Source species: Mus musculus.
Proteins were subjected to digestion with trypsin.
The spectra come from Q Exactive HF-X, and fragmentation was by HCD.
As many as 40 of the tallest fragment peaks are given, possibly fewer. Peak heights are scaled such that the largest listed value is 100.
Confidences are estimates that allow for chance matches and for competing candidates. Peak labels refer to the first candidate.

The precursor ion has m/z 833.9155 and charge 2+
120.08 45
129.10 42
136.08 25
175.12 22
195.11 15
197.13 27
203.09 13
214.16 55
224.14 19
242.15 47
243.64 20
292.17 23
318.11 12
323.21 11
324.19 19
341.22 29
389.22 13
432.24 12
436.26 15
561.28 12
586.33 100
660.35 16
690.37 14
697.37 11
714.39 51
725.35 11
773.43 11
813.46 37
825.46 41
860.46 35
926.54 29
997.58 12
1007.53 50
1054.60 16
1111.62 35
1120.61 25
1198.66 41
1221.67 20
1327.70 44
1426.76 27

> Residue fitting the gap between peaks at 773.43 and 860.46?
It works out to 87.03, which fits serine (S) (residue mass 87.03).

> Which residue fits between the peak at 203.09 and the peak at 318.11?
The gap equals 115.02 and corresponds to aspartate (D), which has a residue mass of 115.03.

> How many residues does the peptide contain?
Residues: 14.

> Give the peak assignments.
175.12 -> y1 +R | 432.24 -> y3 +WA | 561.28 -> y4 +E | 660.35 -> y5 +V | 773.43 -> y6 +I | 860.46 -> y7 +S | 1007.53 -> y8 +F | 1120.61 -> y9 +L | 1221.67 -> y10 +T | 203.09 -> b2 +MA | 318.11 -> b3 +D | 120.08 -> immonium F

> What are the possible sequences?
MADQTLFSIVEWAR (confidence 0.99)

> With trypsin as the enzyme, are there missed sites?
There are none.